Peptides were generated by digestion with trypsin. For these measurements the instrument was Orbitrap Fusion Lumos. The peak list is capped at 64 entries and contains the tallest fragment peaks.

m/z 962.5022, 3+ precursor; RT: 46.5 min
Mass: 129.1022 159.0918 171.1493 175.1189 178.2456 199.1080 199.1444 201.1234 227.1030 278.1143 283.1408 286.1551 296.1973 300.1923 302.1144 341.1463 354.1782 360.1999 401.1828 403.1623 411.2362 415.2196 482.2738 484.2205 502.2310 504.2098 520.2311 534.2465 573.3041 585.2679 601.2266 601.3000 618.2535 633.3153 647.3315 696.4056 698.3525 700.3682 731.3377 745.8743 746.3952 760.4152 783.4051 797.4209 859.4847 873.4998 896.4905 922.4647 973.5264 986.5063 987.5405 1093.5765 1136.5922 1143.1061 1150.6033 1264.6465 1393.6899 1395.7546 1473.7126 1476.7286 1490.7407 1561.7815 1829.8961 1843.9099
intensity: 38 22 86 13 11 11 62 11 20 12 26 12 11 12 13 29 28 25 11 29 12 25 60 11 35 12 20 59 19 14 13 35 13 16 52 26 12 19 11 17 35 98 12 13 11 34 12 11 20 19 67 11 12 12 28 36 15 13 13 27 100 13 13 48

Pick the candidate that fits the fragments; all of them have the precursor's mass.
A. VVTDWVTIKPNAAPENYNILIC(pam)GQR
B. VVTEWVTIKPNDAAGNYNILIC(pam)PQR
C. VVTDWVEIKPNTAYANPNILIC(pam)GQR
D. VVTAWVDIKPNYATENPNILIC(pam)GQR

A.

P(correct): 90%
Matched peaks: 175.1189 (y1), 360.1999 (y3), 534.2465 (y4), 647.3315 (y5), 760.4152 (y6), 873.4998 (y7), 987.5405 (y8), 1150.6033 (y9), 1264.6465 (y10), 1393.6899 (y11), 1490.7407 (y12), 745.8743 (y12++), 1561.7815 (y13), 1843.9099 (y16), 922.4647 (y16++), 986.5063 (y17++), 1093.5765 (y19++), 1143.1061 (y20++), 199.1444 (b2), 300.1923 (b3), 415.2196 (b4), 601.3000 (b5), 700.3682 (b6), 1395.7546 (b13), 286.1551 (y2-NH3), 1473.7126 (y12-NH3), 783.4051 (b7-H2O), 896.4905 (b8-H2O), 171.1493 (a2), 573.3041 (a5), 199.1080 (int(PE-CO)), 201.1234 (int(VT)), 227.1030 (int(PE)), 278.1143 (int(NY)), 283.1408 (int(PNA)), 302.1144 (int(DW)), 341.1463 (int(PEN)), 354.1782 (int(PNAA)), 401.1828 (int(DWV)), 403.1623 (int(TDW)), 411.2362 (int(KPNA)), 502.2310 (int(VTDW)), 504.2098 (int(PENY)), 618.2535 (int(PENYN)), 731.3377 (int(PENYNI)), 159.0918 (immonium W)